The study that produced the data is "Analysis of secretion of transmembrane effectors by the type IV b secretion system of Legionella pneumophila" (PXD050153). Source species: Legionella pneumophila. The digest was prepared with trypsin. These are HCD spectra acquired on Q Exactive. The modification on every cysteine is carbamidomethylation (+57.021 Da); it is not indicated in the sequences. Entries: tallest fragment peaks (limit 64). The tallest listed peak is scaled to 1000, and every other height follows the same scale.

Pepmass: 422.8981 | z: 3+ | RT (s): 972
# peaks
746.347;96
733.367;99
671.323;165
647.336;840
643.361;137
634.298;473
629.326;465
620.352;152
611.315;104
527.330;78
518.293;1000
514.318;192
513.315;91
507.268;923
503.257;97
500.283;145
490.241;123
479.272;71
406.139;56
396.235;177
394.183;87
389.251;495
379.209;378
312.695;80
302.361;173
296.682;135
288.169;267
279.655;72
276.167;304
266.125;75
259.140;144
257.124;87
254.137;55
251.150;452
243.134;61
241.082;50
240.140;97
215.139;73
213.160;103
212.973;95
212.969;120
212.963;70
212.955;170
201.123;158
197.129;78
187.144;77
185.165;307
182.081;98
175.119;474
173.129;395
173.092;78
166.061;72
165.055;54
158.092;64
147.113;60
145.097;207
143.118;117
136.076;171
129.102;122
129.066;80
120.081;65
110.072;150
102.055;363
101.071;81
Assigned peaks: 518.293 is y4; 507.268 is b4; 647.336 is y5; 389.251 is y3; 175.119 is y1; 629.326 is y5-H2O; 251.150 is b2; 379.209 is b3; 102.055 is imm(E); 276.167 is y2; 620.352 is b5; 110.072 is imm(H); 500.283 is y4-H2O; 259.140 is y2-NH3; 490.241 is b4-NH3; 394.183 is int. HQQ; 257.124 is int. QQ; 101.071 is imm(Q); 197.129 is int. LT-H2O; 187.144 is int. LT-CO; 266.125 is int. HQ; 215.139 is int. LT; 479.272 is a4; 158.092 is y1-NH3; 243.134 is int. IE; 254.137 is b4²⁺
Plausible peptides:
1) IHQQIEELTR 99%
Modified residues: none
Precursor error: -0.3 ppm
Intensity explained: 58%
Bonds covered: 8 of 9
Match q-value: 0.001
Neutral mass: 1265.672 Da
Order taken from the database: I1-H2